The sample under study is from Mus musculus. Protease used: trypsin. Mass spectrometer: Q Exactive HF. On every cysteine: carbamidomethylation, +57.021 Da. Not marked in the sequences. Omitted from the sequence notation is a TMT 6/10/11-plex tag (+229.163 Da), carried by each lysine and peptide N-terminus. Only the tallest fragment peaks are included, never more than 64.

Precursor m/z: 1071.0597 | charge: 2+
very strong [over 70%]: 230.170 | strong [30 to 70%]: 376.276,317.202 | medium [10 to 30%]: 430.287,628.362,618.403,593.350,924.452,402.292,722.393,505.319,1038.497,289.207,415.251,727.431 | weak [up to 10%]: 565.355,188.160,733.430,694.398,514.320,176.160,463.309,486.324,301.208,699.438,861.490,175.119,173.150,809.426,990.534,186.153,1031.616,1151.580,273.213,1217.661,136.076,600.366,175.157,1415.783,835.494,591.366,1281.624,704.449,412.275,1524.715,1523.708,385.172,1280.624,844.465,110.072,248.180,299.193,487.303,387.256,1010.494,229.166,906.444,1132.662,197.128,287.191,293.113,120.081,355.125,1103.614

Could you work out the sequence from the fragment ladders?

Neutral mass 2140.105 Da (precursor m/z 1071.0597, 2+).

Reading from the C-terminal end, the y series starts at water plus a proton (19.018):
y1 376.276: +357.258 = K(+229.16)
y2 505.319: +129.043 = E
y3 618.403: +113.084 = L/I
y4 733.430: +115.027 = D
y5 861.490: +128.060 = Q
y6 990.534: +129.044 = E
y7 1103.614: +113.080 = L/I
y8 1217.661: +114.047 = N
Taking the last y ion from MH+ leaves 923.45 = a gap (residues unknown)

b ladder, read from the N-terminal end, beginning with a proton (1.007):
b1 317.202: +316.195 = S with the terminal +229.16
b2 430.287: +113.085 = L/I
b3 593.350: +163.063 = Y
b4 722.393: +129.043 = E
b5 809.426: +87.033 = S
b6 924.452: +115.026 = D
b7 1038.497: +114.045 = N
b8 1151.580: +113.083 = L/I
b9 1280.624: +129.044 = E
b11 1523.708: +243.084 = possibly D + Q, or E + N, or G + W (order not shown)
MH+ - H2O - last b ion: 599.39 = a gap (residues unknown)

The peptide that matches is SLYESDNLEQDLEK, with a calculated mass of 2140.094 Da. Note that the steps do not separate L from I.

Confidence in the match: 0.99
Fragment matches: immonium Y (136.076); tag ion (230.170); a_1 (289.207); int(YE) (293.113); b_1 (317.202); y_1 (376.276); a_2 (402.292); b_2-H2O (412.275); b_2 (430.287); y_2 (505.319); a_3 (565.355); b_3 (593.350); y_3 (618.403); a_4 (694.398); b_4 (722.393); y_4 (733.430); b_5 (809.426); y_5-NH3 (844.465); y_5 (861.490); b_6-H2O (906.444); b_6 (924.452); y_6 (990.534); a_7 (1010.494); b_7 (1038.497); y_7 (1103.614); b_8 (1151.580); y_8 (1217.661); b_9 (1280.624); b_9 13C (1281.624); b_11 (1523.708); b_11 13C (1524.715)